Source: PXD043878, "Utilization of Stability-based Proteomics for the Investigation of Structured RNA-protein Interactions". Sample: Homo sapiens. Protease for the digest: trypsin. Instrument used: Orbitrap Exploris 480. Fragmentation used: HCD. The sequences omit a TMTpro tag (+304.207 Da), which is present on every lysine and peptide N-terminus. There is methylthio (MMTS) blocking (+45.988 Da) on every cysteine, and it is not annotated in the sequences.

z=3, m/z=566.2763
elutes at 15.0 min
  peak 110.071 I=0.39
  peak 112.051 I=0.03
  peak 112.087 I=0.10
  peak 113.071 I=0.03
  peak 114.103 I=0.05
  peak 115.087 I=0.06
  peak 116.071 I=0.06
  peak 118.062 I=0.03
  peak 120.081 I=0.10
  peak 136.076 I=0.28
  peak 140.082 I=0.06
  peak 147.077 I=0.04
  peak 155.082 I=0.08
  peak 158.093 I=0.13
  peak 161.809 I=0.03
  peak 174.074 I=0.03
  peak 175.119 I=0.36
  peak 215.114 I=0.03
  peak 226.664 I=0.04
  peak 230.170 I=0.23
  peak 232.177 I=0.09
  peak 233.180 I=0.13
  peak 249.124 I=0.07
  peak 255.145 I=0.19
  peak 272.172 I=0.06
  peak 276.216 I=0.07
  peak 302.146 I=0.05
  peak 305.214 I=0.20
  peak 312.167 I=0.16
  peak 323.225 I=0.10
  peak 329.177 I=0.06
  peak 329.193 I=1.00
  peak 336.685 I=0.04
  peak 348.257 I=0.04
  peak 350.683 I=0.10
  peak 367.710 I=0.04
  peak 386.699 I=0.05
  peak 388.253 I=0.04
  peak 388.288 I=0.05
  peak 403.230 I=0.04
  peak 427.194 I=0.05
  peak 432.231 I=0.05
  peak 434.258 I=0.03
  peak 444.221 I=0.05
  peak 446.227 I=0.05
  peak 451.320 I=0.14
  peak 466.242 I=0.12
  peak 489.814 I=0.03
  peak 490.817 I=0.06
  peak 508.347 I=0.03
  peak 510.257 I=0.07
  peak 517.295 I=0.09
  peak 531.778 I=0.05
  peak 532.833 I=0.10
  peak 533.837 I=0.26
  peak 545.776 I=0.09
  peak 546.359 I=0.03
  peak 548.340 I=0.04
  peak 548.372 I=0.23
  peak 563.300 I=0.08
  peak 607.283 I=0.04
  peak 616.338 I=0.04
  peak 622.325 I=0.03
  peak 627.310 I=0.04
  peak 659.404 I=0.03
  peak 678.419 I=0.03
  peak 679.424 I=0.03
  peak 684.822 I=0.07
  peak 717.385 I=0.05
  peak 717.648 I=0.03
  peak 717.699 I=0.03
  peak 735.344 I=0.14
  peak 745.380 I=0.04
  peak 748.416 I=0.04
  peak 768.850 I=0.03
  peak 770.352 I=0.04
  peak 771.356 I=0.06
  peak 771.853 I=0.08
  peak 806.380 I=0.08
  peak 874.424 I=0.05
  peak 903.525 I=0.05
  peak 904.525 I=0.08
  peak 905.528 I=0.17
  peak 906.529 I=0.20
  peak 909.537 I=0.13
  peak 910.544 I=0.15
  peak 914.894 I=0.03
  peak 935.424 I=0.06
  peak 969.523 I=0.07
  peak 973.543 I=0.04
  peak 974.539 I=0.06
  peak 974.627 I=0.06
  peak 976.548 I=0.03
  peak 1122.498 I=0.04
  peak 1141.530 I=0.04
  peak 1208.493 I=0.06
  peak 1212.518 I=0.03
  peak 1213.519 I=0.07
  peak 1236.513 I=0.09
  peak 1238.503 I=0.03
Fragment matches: 329.193 [y3]; 175.119 [y1]; 136.076 [imm Y]; 305.214 [whole tag]; 255.145 [y2-NH3]; 312.167 [y3-NH3]; 735.344 [y7]; 158.093 [y1-NH3]; 112.087 [imm R-NH3]; 545.776 [b8++]; 1236.513 [y12]; 806.380 [y8]; 510.257 [b7++]; 684.822 [b10++]; 935.424 [y9]; 272.172 [y2]; 427.194 [y4-NH3]; 446.227 [b5++]; 874.424 [b5-NH3]; 444.221 [y4]; 627.310 [b9++]; 745.380 [b4-NH3]; 616.338 [b3-NH3]; 607.283 [y5]
Best candidate: RDGEEAGAYDGPR
Match confidence: 99%
Mods: only the fixed ones
Formula: C64[13C]7H110N20[15N]2O26
Calculated mass: 1695.8137 Da
Intensity explained: 39%
Cleavages seen: 10 of 12
Protein match: Protein disulfide-isomerase A3 (PDIA3, P30101)
Residues: 107-119
Measured neutral mass: 1695.807 Da
Cleavage: one end was not made by the enzyme